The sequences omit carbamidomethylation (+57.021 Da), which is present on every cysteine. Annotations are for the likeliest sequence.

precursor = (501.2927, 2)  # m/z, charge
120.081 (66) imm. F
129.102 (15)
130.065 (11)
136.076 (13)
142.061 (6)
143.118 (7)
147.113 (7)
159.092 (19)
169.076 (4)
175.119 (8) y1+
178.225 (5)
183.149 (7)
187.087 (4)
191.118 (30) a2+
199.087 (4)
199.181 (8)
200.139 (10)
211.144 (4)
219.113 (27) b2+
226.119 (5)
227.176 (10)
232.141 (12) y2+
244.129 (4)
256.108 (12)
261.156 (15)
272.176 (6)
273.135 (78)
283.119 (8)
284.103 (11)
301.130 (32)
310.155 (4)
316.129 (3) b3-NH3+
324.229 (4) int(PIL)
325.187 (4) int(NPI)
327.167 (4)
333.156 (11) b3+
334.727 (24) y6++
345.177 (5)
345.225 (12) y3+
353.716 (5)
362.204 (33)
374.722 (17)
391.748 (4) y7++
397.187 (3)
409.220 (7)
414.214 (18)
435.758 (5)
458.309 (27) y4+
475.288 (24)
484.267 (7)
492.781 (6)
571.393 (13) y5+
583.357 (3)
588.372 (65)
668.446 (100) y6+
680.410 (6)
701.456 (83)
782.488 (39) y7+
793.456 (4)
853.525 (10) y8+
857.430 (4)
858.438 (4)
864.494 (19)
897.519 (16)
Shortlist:
  FANPILIGR selected as M+1, 0.60
  FAN(deam)PILIGR, 0.30
A deamidated peptide is hard to tell from a heavier isotope of the unmodified one.

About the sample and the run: Species of origin: Plasmodium berghei anka. Experimental condition: strain: ANKA; extract: anti-HA co-immunoprecipitation.